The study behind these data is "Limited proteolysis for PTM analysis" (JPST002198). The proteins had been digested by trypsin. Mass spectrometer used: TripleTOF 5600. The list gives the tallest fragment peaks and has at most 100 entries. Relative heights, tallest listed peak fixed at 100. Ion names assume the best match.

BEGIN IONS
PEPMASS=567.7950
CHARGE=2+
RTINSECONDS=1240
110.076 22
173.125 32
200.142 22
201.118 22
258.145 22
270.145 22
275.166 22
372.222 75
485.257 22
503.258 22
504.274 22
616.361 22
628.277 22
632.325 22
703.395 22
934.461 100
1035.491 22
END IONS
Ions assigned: 275.166 is y2 +QK, 372.222 is y3 +P, 503.258 is y4 +M, 703.395 is y6 +SL, 934.461 is y9 +SGS, 1035.491 is y10 +T, 201.118 is b2 +VT, 632.325 is b7, 258.145 is y2-NH3, 270.145 is b3-H2O, 173.125 is a2
Match: VTSGSSLMPQK
Confidence: 0.90
Modifications: none
Chemical formula: C47H83N13O17S
Monoisotopic mass: 1133.5751 Da
Error: +0.3 ppm
Share of listed intensity explained: 75%
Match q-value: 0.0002
Protein match: Argininosuccinate lyase (argH, Q8X730)
Protein's organism: Escherichia coli
Observed mass: 1133.575 Da
Order not shown by the fragments: S3-S5, S6-L7, Q10-K11